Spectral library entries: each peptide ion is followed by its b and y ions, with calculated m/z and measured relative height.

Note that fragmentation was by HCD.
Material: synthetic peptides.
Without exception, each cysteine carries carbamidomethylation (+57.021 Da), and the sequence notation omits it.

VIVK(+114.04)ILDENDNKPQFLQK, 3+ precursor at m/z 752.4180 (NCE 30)
147.113   16.00 = y1
213.160   98.00 = b2
275.171   18.99 = y2
312.228   10.00 = b3
380.721   7.00 = y6^2+
388.255   14.00 = y3
444.769   4.00 = y7^2+
501.790   10.00 = y8^2+
535.324   15.00 = y4
554.366   14.00 = b4
559.304   2.00 = y9^2+
616.325   8.00 = y10^2+
663.382   5.00 = y5
667.450   8.00 = b5
680.846   17.00 = y11^2+
738.360   31.01 = y12^2+
760.435   100.00 = y6
780.534   3.00 = b6
794.902   54.00 = y13^2+
851.444   81.01 = y14^2+
888.530   6.00 = y7
972.513   58.01 = y15^2+
1002.573   12.00 = y8
1022.047   66.99 = y16^2+
1078.589   5.00 = y17^2+
1117.600   5.00 = y9
1231.643   6.00 = y10
1360.686   3.00 = y11
1475.713   9.00 = y12
1588.797   6.00 = y13
1701.881   3.00 = y14

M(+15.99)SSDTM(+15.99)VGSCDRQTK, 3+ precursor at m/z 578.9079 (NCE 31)
147.113   29.59 = y1
235.075   43.87 = b2
248.160   7.14 = y2
266.664   15.31 = y4^2+
404.193   8.16 = y6^2+
437.134   6.12 = b4
447.709   14.28 = y7^2+
476.219   100.00 = y8^2+
525.753   58.15 = y9^2+
532.320   22.45 = y4
599.271   40.82 = y10^2+
647.347   9.19 = y5
649.795   79.59 = y11^2+
685.217   7.14 = b6
707.308   60.21 = y12^2+
750.825   91.85 = y13^2+
794.341   59.18 = y14^2+
807.378   15.31 = y6
894.410   21.42 = y7
951.431   62.26 = y8
1050.500   13.27 = y9

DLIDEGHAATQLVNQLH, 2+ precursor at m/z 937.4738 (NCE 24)
156.077   100.00 = y1
511.262   50.00 = y4
709.363   25.00 = y13^2+
766.876   25.00 = y14^2+
851.389   25.00 = b8
879.960   100.00 = y16^2+

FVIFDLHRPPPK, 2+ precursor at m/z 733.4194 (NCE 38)
147.113   9.00 = y1
244.166   23.00 = y2
247.144   100.00 = b2
341.218   50.98 = y3
360.228   14.00 = b3
366.219   6.00 = y6^2+
422.761   5.00 = y7^2+
438.271   74.02 = y4
480.275   5.00 = y8^2+
553.809   13.00 = y9^2+
563.314   2.00 = b9^2+
594.372   31.01 = y5
610.351   10.00 = y10^2+
622.324   6.00 = b5
731.431   41.99 = y6
844.515   48.00 = y7
872.466   2.00 = b7
959.542   40.99 = y8
1028.568   13.00 = b8
1106.611   52.00 = y9
1219.695   32.01 = y10

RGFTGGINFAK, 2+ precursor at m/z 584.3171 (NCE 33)
147.113   36.01 = y1
218.150   32.01 = y2
288.648   2.00 = b6^2+
345.190   6.00 = b7^2+
361.198   2.00 = b3
365.218   15.00 = y3
402.212   6.00 = b8^2+
462.246   6.00 = b4
475.746   12.00 = b9^2+
479.261   7.00 = y4
519.267   5.00 = b5
576.289   54.00 = b6
689.373   40.99 = b7
706.388   6.00 = y7
803.416   100.00 = b8
807.436   1.00 = y8
950.484   24.00 = b9
1011.526   2.00 = y10
1021.521   22.00 = b10

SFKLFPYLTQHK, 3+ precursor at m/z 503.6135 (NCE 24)
147.113   7.00 = y1
235.108   11.00 = b2
257.143   10.00 = y4^2+
284.172   12.00 = y2
312.181   3.00 = b5^2+
313.685   18.01 = y5^2+
360.708   47.00 = b6^2+
363.203   3.00 = b3
412.230   8.00 = y3
442.239   9.00 = b7^2+
443.743   54.98 = y7^2+
476.287   12.00 = b4
498.781   8.00 = b8^2+
513.278   100.00 = y4
517.277   14.00 = y8^2+
549.305   2.00 = b9^2+
573.819   16.00 = y9^2+
623.355   64.99 = b5
626.362   89.99 = y5
637.866   62.99 = y10^2+
681.864   4.00 = b11^2+
711.401   4.00 = y11^2+
720.408   18.01 = b6
789.425   29.00 = y6
883.471   49.00 = b7
886.478   21.00 = y7
996.555   4.00 = b8
1033.547   3.00 = y8

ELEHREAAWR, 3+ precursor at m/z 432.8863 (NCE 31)
175.119   17.00 = y1
243.134   2.00 = b2
361.198   10.00 = y2
394.712   37.01 = y6^2+
432.235   18.01 = y3
463.241   100.00 = y7^2+
503.272   16.00 = y4
527.763   75.00 = y8^2+
584.305   24.00 = y9^2+
632.315   15.00 = y5

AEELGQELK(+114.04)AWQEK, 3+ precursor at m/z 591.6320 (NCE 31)
147.113   12.00 = y1
201.087   100.00 = b2
276.155   18.99 = y2
330.130   38.99 = b3
404.214   23.00 = y3
443.214   5.00 = b4
452.238   18.99 = y6^2+
508.780   14.00 = y7^2+
573.301   7.00 = y8^2+
590.293   48.00 = y4
592.301   2.00 = b10^2+
637.330   8.00 = y9^2+
661.330   96.00 = y5
665.841   48.00 = y10^2+
722.383   34.01 = y11^2+
749.370   3.00 = b12^2+
757.336   9.00 = b7
786.904   32.01 = y12^2+
851.426   7.00 = y13^2+
870.420   5.00 = b8
903.468   54.98 = y6
1016.552   32.01 = y7
1112.558   1.00 = b9
1145.595   26.00 = y8
1273.654   2.00 = y9
1330.675   11.00 = y10

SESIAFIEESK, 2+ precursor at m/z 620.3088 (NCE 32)
147.113   6.00 = y1
217.082   42.99 = b2
234.145   13.00 = y2
304.114   37.99 = b3
363.187   10.00 = y3
417.198   2.00 = b4
492.230   16.00 = y4
605.314   18.99 = y5
752.383   31.01 = y6
823.420   100.00 = y7
936.504   8.00 = y8
1023.536   25.00 = y9

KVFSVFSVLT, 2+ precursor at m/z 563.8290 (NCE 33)
120.066   71.27 = y1
228.171   8.51 = b2
233.150   57.45 = y2
375.239   12.77 = b3
398.224   14.90 = b7^2+
462.271   6.38 = b4
561.340   35.12 = b5
708.408   24.47 = b6
795.440   56.36 = b7
894.508   100.00 = b8
1007.592   11.70 = b9

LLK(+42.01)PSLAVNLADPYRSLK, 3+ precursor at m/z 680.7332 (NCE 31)
147.113   3.00 = y1
227.175   10.00 = b2
382.227   9.00 = y6^2+
397.281   20.00 = b3
588.822   1.00 = y10^2+
673.875   4.00 = y12^2+
694.450   2.00 = b6
730.417   4.00 = y13^2+
763.446   42.99 = y6
765.487   4.00 = b7
773.933   8.00 = y14^2+
822.459   100.00 = y15^2+
878.473   10.00 = y7
907.512   23.00 = y16^2+
949.510   15.00 = y8
964.054   1.00 = y17^2+
978.598   4.00 = b9
1062.594   6.00 = y9
1176.637   13.00 = y10
1275.706   5.00 = y11
1346.743   5.00 = y12

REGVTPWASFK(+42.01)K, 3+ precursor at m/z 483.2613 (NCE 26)
147.113   4.00 = y1
272.148   7.00 = b5^2+
276.163   2.00 = y4^2+
317.218   13.00 = y2
320.674   5.00 = b6^2+
343.172   2.00 = b3
404.721   1.00 = y6^2+
413.714   6.00 = b7^2+
442.241   30.00 = b4
449.233   5.00 = b8^2+
453.248   52.00 = y7^2+
464.287   12.00 = y3
503.771   5.00 = y8^2+
543.289   100.00 = b5
551.319   52.98 = y4
622.356   77.98 = y5
808.435   26.00 = y6
826.421   17.00 = b7
897.458   1.00 = b8
905.488   14.00 = y7

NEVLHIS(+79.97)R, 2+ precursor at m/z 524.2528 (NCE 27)
175.119   6.00 = y1
244.093   100.00 = b2
296.634   1.00 = y4^2+
342.117   3.00 = y2
343.161   87.01 = b3
353.176   2.00 = y5^2+
402.710   6.00 = y6^2+
455.201   2.00 = y3
456.245   13.00 = b4
592.260   15.00 = y4
593.304   15.00 = b5
705.344   20.00 = y5
804.413   15.00 = y6

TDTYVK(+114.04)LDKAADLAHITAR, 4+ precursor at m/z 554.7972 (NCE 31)
175.119   7.00 = y1
217.082   54.98 = b2
246.156   2.00 = y2
299.177   28.00 = y5^2+
318.130   11.00 = b3
334.696   8.00 = y6^2+
347.204   18.99 = y3
391.238   16.00 = y7^2+
427.902   4.00 = y12^3+
448.751   5.00 = y8^2+
460.288   29.00 = y4
465.597   3.00 = y13^3+
484.270   7.00 = y9^2+
519.788   13.00 = y10^2+
546.309   36.01 = y14^3+
579.332   75.98 = y15^3+
583.836   10.00 = y11^2+
597.347   26.00 = y5
633.686   58.01 = y16^3+
641.349   14.00 = y12^2+
667.369   100.00 = y17^3+
668.384   40.99 = y6
681.357   2.00 = b18^3+
697.891   25.00 = y13^2+
705.711   31.01 = y18^3+
781.468   6.00 = y7
818.960   31.01 = y14^2+
868.494   18.99 = y15^2+
896.495   8.00 = y8
935.483   3.00 = b7
950.026   4.00 = y16^2+
967.532   5.00 = y9
1038.569   4.00 = y10